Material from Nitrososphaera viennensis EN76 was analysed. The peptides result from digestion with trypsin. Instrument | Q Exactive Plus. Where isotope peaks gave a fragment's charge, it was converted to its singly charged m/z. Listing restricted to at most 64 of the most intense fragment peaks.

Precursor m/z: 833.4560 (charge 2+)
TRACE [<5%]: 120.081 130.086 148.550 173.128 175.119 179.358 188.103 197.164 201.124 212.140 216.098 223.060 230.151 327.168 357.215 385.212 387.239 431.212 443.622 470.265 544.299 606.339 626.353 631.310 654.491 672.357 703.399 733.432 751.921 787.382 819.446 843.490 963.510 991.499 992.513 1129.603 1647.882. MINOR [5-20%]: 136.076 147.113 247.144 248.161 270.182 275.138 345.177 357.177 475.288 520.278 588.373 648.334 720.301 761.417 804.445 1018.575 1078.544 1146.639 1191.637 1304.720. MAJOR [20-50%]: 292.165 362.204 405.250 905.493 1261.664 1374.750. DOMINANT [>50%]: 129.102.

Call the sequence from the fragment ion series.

Precursor: m/z 833.4560; charge: 2+; neutral mass: 1664.897 Da.

With water plus a proton (19.018) as the starting point, the y ladder from the C-terminus reads:
y1 147.113: +128.095 = K
y2 248.161: +101.048 = T
y3 362.204: +114.043 = N
y4 475.288: +113.084 = L/I
y5 588.373: +113.085 = L/I
y6 703.399: +115.026 = D
y7 804.445: +101.046 = T
y8 905.493: +101.048 = T
y9 1018.575: +113.082 = L/I
y10 1146.639: +128.064 = Q
y11 1261.664: +115.025 = D
y12 1374.750: +113.086 = L/I
Last y -> MH+ (whole peptide): 291.15 = a gap that may be K + Y (this step gives no order)

We read the b series from the N-terminus, starting from a proton (1.007):
b2 292.165: +291.158 = a gap that may be K + Y (this step gives no order)
b3 405.250: +113.085 = L/I
b4 520.278: +115.028 = D
b5 648.334: +128.056 = Q
b6 761.417: +113.083 = L/I
b8 963.510: +202.093 = a gap that may be A + M, or T + T (this step gives no order)
b9 1078.544: +115.034 = D
b10 1191.637: +113.093 = L/I
b11 1304.720: +113.083 = L/I
The last b ion falls 343.17 short of MH+ minus water, which corresponds to an unassigned stretch

These singly charged ions give only part of the sequence: {291.158}LDQLTTDLLNTK. Leu and Ile weigh the same, so both are written L.

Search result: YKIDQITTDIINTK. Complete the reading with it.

YK accounts for the 291.158 gap (calc. 291.158).
Calculated mass 1664.899 Da; observed 1664.897 Da.

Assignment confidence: 99%
Peak labels: 129.102 y(1)-H2O, 292.165 b(2), 1374.750 y(12), 1261.664 y(11), 905.493 y(8), 362.204 y(3), 405.250 b(3), 1018.575 y(9), 475.288 y(4), 588.373 y(5), 248.161 y(2), 136.076 Imm-Y, 1146.639 y(10), 520.278 b(4), 1191.637 b(10), 761.417 b(6), 1078.544 b(9), 147.113 y(1), 357.177 int IDQ, 804.445 y(7), 648.334 b(5), 275.138 b(2)-NH3, 1304.720 b(11), 345.177 y(3)-NH3, 130.086 y(1)-NH3, 703.399 y(6), 1129.603 y(10)-NH3, 387.239 b(3)-H2O, 216.098 int NT, 751.921 y(13)^2+, 631.310 b(5)-NH3, 431.212 int ITTD, 357.215 int KID, 230.151 y(2)-H2O, 963.510 b(8), 188.103 int NT-CO